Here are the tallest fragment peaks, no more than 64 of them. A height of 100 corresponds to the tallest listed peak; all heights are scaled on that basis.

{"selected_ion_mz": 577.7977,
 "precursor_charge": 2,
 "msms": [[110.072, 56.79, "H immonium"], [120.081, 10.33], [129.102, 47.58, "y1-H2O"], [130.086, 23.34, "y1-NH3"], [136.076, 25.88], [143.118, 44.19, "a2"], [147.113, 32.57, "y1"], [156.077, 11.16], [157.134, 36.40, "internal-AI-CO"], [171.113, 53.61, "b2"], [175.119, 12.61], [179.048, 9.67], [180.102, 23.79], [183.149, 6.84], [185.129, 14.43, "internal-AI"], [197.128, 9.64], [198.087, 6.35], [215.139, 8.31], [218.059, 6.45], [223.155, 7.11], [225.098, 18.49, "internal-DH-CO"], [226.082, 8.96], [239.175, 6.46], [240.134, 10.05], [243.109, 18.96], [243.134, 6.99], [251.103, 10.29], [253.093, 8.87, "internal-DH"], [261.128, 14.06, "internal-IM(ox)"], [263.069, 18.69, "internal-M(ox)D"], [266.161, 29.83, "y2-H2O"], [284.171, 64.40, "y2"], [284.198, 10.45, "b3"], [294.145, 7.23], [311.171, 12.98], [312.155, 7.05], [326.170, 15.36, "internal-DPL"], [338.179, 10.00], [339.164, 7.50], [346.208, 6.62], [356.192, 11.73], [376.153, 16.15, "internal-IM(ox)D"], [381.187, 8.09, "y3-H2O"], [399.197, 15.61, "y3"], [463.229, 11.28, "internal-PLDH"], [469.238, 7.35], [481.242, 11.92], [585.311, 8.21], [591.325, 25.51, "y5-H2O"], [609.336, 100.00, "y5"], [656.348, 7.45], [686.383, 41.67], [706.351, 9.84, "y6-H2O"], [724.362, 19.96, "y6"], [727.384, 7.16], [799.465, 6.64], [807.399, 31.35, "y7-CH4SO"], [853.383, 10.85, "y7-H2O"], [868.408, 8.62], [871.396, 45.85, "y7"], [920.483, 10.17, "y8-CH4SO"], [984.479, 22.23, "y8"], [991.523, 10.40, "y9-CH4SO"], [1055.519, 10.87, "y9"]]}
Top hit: VAIM(ox)DPLDHK [99%]
Modified residues: oxidation on M4
Elemental formula: C50H83N13O16S
Precursor mass error: +0.6 ppm
Backbone bonds with an ion: 8 of 9
Species: Spodoptera frugiperda

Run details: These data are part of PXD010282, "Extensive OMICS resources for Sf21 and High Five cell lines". Organisms in this study: Spodoptera frugiperda and Trichoplusia ni. Recorded for this sample: strain: Sf21; material: cells; extract: tryptic peptides, high pH reversed-phase prefractionated; method: MaxQuant Andromeda peak list, HCD FTMS. The protease used was trypsin. Note that fragments of known charge are reported as if singly charged.